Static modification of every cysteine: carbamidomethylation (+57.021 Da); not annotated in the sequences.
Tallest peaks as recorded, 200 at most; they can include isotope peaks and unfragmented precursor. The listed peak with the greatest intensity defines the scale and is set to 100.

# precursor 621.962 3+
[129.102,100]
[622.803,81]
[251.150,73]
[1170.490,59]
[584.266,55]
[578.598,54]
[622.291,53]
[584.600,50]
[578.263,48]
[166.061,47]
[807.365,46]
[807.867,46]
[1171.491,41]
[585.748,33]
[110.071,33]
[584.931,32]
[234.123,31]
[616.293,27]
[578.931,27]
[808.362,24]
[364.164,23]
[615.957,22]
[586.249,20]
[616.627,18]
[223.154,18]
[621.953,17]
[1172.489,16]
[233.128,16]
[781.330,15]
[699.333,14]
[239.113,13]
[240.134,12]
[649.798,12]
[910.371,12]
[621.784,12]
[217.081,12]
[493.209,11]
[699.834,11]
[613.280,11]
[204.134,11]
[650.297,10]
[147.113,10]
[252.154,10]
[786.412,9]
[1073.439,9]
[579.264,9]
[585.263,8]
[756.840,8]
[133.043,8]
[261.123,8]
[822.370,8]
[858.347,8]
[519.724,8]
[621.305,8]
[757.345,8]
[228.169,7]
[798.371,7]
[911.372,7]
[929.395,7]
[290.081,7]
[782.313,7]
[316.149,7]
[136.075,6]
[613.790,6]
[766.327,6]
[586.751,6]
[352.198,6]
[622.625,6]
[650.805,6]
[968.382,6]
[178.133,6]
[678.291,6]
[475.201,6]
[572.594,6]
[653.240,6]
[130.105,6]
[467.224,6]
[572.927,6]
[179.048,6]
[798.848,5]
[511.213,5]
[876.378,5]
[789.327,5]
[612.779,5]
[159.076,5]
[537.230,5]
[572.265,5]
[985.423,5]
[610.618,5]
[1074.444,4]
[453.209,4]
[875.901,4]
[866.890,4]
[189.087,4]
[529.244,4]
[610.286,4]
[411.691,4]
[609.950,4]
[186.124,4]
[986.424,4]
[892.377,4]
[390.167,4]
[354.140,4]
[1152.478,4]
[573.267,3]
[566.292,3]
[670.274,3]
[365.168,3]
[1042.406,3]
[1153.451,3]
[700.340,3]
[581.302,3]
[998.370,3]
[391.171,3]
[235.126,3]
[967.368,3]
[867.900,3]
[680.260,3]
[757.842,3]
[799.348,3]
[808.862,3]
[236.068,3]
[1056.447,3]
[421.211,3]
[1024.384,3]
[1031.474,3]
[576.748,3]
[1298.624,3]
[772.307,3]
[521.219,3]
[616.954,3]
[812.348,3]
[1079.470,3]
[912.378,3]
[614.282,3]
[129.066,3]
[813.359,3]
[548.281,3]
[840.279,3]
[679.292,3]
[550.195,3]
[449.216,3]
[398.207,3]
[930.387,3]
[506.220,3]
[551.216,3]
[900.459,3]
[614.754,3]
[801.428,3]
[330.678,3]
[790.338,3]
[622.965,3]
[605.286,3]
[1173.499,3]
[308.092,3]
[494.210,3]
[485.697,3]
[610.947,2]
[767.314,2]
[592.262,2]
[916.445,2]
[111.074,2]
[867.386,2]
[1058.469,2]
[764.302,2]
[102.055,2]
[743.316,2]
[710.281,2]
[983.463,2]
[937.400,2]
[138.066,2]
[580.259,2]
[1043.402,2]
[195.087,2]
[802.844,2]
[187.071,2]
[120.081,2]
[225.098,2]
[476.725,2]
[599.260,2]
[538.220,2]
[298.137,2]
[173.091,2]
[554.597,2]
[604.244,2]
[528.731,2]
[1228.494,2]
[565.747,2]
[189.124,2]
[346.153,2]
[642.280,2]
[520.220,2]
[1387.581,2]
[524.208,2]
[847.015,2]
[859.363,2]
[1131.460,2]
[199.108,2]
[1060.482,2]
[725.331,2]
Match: IHTDVKPYECKECGK
Reliability: 99%
Mods: only the fixed ones; Monoisotopic mass: 1862.8655 Da; Share of listed intensity explained: 61%
Assignments: y1 = 147.11; y2 = 204.13; y3 = 364.16; y4 = 493.21; y6 = 781.33; y7 = 910.37; y8 = 1073.44; y8++ = 537.23; y9 = 1170.49; y9++ = 585.75; y10++ = 649.80; y11++ = 699.33; y12++ = 756.84; y13++ = 807.37; y14++ = 875.90; y14+++ = 584.27; b2 = 251.15; b3 = 352.20; b4 = 467.22; b5 = 566.29; y1-H2O = 129.10; y2-H2O = 186.12; y3-H2O = 346.15; y4-H2O = 475.20; y6-NH3 = 764.30; y7-H2O = 892.38; y9-H2O = 1152.48; y9-NH3 = 1153.45; y9-H2O++ = 576.75; y13-H2O++ = 798.37; y13-NH3++ = 798.85; y14-H2O++ = 866.89; b4-H2O = 449.22; b5-H2O = 548.28; b10-H2O++ = 613.28; b13-NH3++ = 822.37; a2 = 223.15; parent-H2O+++ = 615.96; internal-TD-CO = 189.09; internal-TD = 217.08; internal-VK = 228.17; internal-PY-CO = 233.13; internal-HT = 239.11; internal-PY = 261.12; internal-EC = 290.08; internal-TDV-H2O = 298.14; internal-TDV = 316.15; internal-HTD = 354.14; internal-PYE = 390.17; internal-HTDV = 453.21; internal-PYEC = 550.20; internal-PYECK = 678.29; immonium E = 102.06; immonium H = 110.07; immonium C(cam) = 133.04; immonium Y = 136.08; immonium H 13C = 111.07; y1-H2O 13C = 130.11; b2 13C = 252.15; y3 13C = 365.17; y4 13C = 494.21; y14+++ 13C = 584.60; y14+++ 13C2 = 584.93; y14+++ 13C3 = 585.26; y9++ 13C = 586.25; y9++ 13C2 = 586.75; parent-H2O+++ 13C = 616.29; parent-H2O+++ 13C2 = 616.63; y10++ 13C = 650.30; internal-PYECK 13C = 679.29; y11++ 13C = 699.83; y11++ 13C2 = 700.34; y12++ 13C = 757.35; y12++ 13C2 = 757.84; y13-NH3++ 13C = 799.35; y13++ 13C = 807.87; y13++ 13C2 = 808.36; y13++ 13C3 = 808.86; y14-H2O++ 13C = 867.39; y7 13C = 911.37; y7 13C2 = 912.38; y8 13C = 1074.44; y9 13C = 1171.49; y9 13C2 = 1172.49; y9 13C3 = 1173.50

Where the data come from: Conditions of this sample: run type: standard. Fragmented using HCD. Material: synthetic peptides.